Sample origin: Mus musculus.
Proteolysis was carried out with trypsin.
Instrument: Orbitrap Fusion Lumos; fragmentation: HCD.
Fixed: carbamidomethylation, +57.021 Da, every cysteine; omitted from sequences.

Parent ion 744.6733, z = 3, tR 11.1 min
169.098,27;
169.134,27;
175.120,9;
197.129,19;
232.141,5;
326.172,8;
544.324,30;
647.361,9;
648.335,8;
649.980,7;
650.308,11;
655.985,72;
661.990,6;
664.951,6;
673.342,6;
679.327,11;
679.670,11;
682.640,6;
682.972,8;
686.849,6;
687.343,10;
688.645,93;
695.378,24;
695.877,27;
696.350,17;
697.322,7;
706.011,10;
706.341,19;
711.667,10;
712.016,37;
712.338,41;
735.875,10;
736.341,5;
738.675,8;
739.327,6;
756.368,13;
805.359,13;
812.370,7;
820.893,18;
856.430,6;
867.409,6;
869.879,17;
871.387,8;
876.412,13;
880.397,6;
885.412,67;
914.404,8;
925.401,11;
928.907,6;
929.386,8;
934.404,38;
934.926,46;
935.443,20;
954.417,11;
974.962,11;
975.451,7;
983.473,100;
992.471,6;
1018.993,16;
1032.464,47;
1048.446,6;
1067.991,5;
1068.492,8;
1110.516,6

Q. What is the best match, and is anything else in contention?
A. PAPVEESEARPDGEGS(ph)PSKGR [98%]

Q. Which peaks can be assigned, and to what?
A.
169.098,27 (b2);
169.134,27 (PV-CO internal);
175.120,9 (y1);
197.129,19 (PV internal);
232.141,5 (y2);
326.172,8 (PVE internal);
544.324,30 (y5);
647.361,9 (?);
648.335,8 (y13-H3PO4++);
649.980,7 (?);
650.308,11 (?);
655.985,72 (?);
661.990,6 (?);
664.951,6 (?);
673.342,6 (?);
679.327,11 (?);
679.670,11 (?);
682.640,6 (?);
682.972,8 (?);
686.849,6 (?);
687.343,10 (?);
688.645,93 (y19+++);
695.378,24 (?);
695.877,27 (?);
696.350,17 (?);
697.322,7 (y13++);
706.011,10 (?);
706.341,19 (?);
711.667,10 (?);
712.016,37 (prec-H3PO4+++);
712.338,41 (?);
735.875,10 (?);
736.341,5 (?);
738.675,8 (prec-H2O+++);
739.327,6 (?);
756.368,13 (y15-H3PO4++);
805.359,13 (y15++);
812.370,7 (?);
820.893,18 (y16-H3PO4++);
856.430,6 (y9-H3PO4);
867.409,6 (?);
869.879,17 (y16++);
871.387,8 (?);
876.412,13 (?);
880.397,6 (?);
885.412,67 (y17-H3PO4++);
914.404,8 (?);
925.401,11 (y17-H2O++);
928.907,6 (?);
929.386,8 (?);
934.404,38 (y17++);
934.926,46 (?);
935.443,20 (?);
954.417,11 (y9);
974.962,11 (?);
975.451,7 (?);
983.473,100 (y19-H3PO4++);
992.471,6 (?);
1018.993,16 (y20-H3PO4++);
1032.464,47 (y19++);
1048.446,6 (?);
1067.991,5 (y20++);
1068.492,8 (y20++ M+1);
1110.516,6 (?)